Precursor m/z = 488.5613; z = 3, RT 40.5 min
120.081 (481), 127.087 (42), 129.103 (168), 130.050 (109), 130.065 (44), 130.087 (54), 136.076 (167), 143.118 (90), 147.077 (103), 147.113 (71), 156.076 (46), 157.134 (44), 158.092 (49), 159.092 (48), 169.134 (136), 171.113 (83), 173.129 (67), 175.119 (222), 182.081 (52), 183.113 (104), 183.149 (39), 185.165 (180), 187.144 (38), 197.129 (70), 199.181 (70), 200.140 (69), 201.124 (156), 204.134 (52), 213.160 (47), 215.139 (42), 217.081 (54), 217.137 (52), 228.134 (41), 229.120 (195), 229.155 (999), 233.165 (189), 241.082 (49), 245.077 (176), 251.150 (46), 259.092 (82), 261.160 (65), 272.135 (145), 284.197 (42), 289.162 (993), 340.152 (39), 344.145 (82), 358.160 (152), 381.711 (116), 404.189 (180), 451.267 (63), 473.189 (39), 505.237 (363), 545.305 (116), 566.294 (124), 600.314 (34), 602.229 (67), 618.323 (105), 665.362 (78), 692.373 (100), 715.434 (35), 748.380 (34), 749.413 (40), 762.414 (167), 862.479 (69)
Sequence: IDEVEEMLTN(+0.98)NR (0.99)
Modifications: deamidation on N10
Formula: C59H98N16O25S
Intensity explained: 34%
Bond coverage: 7 of 11
Measured neutral mass: 1462.662 Da
Ions assigned: 175.119 y1, 289.162 y2, 404.189 y3, 505.237 y4, 618.323 y5, 229.120 b2, 358.160 b3, 158.092 y1-NH3, 272.135 y2-NH3, 600.314 y5-H2O, 340.152 b3-H2O, 201.124 a2, 344.145 internal DEV, 473.189 internal DEVE

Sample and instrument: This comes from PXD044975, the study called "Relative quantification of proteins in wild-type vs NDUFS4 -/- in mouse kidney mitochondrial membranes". The sample was taken from Mus musculus. The digestion used trypsin. Mass spectrometer: Q Exactive HF. Fragmentation method: HCD.